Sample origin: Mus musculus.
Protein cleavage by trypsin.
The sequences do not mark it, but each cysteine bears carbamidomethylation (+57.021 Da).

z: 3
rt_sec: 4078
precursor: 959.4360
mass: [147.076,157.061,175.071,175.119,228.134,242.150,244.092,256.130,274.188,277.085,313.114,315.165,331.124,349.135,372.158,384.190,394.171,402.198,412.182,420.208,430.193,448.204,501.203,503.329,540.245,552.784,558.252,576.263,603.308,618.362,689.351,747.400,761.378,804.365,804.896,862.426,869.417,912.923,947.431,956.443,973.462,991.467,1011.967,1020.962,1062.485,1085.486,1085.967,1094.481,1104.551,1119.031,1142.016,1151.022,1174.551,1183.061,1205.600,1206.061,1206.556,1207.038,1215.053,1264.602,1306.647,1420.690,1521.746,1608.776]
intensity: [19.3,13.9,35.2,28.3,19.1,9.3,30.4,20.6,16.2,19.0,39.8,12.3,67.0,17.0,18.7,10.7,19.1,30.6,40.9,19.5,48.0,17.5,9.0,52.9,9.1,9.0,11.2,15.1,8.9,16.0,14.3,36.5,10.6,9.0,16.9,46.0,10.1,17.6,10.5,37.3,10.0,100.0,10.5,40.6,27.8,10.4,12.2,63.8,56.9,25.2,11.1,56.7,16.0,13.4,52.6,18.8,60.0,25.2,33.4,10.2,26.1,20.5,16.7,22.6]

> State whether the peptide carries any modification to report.
Yes (oxidation on M8).

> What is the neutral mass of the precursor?
2875.286 Da; that is (m/z − 1.00728) times 3.

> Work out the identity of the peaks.
175.12,y1
274.19,y2
503.33,y4
618.36,y5
747.40,y6
862.43,y7
991.47,y8
1104.55,y9
552.78,y9^2
1205.60,y10
603.31,y10^2
1306.65,y11
1420.69,y12
1521.75,y13
761.38,y13^2
1608.78,y14
804.90,y14^2
869.42,y15^2
912.92,y16^2
956.44,y17^2
1020.96,y18^2
1094.48,y19^2
1151.02,y20^2
1215.05,y21^2
175.07,b2
349.14,b4
448.20,b5
576.26,b6
689.35,b7
973.46,y8-H2O
1011.97,y18-H2O^2
1062.49,y19-CH4SO^2
1085.49,y19-H2O^2
1085.97,y19-NH3^2
1119.03,y20-CH4SO^2
1142.02,y20-H2O^2
1183.06,y21-CH4SO^2
1206.06,y21-H2O^2
157.06,b2-H2O
244.09,b3-H2O
331.12,b4-H2O
430.19,b5-H2O
558.25,b6-H2O
147.08,a2
420.21,a5
228.13,internal VQ
242.15,internal QL
277.09,internal M[+15.9949]E
315.17,internal SVQ
402.20,internal SSVQ

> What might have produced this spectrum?
SSSSVQLM[+15.9949]ESSESTNTTIEDEDTKVR
Match probability: 99%
Other candidates: n/a

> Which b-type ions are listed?
b2, b4, b5, b6 and b7.

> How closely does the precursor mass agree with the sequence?
Computed m/z 959.4365, giving -0.5 ppm error.

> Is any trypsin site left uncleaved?
Count: 1. Location: after K24.

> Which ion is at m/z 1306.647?
Peak at m/z 1306.647, assigned y11: the last 11 residues (TTIEDEDTKVR), charge 1+.